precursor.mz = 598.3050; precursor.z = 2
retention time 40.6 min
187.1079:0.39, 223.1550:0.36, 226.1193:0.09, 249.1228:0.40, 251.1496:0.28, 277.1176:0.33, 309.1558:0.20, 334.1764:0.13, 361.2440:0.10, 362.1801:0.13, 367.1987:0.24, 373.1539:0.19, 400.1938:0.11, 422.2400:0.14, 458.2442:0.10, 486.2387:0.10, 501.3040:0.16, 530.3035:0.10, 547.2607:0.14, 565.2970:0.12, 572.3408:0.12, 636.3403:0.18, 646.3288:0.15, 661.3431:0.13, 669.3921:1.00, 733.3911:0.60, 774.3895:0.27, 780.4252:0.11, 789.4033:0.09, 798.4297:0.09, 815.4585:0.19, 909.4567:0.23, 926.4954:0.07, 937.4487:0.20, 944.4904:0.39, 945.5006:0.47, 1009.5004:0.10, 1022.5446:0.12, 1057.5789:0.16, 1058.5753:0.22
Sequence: SVFEPAGM[Oxidation]LTK (99%)
Modifications: oxidation on M8
Monoisotopic mass: 1194.5955 Da
Share of listed intensity explained: 47%
Protein: Tubulin alpha chain (LMXM_13_0280, E9AP62)
Residues: 391-401
Precursor neutral mass: 1194.595 Da
Cleavage: one end was not made by the enzyme
Order not fixed by the main ion series: S1-V2, G7-M8, L9-K11
Peaks accounted for: y3 = 361.24, y5 = 565.30, y6 = 636.34, y7 = 733.39, y7^2 = 367.20, y9 = 1009.50, b2 = 187.11, b3 = 334.18, y5-CH4SO = 501.30, y6-CH4SO = 572.34, y7-CH4SO = 669.39, y8-CH4SO = 798.43, y9-CH4SO = 945.50, internal-PAG = 226.12, internal-PAGM[Oxidation] = 373.15, internal-PAGM[Oxidation]L = 486.24

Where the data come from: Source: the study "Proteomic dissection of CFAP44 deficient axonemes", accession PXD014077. Sample species: Leishmania mexicana MHOM/GT/2001/U1103. The sample: strain: MHOM/GT/2001/U1103 Cas9 T7; material: flagellar skeletons (axonemes) of promastigotes; genotype: parental (Cas9 T7); extract: detergent- and salt-insoluble flagellar skeleton fraction. The digesting enzyme was trypsin. Recorded with HCD fragmentation (instrument: Q Exactive).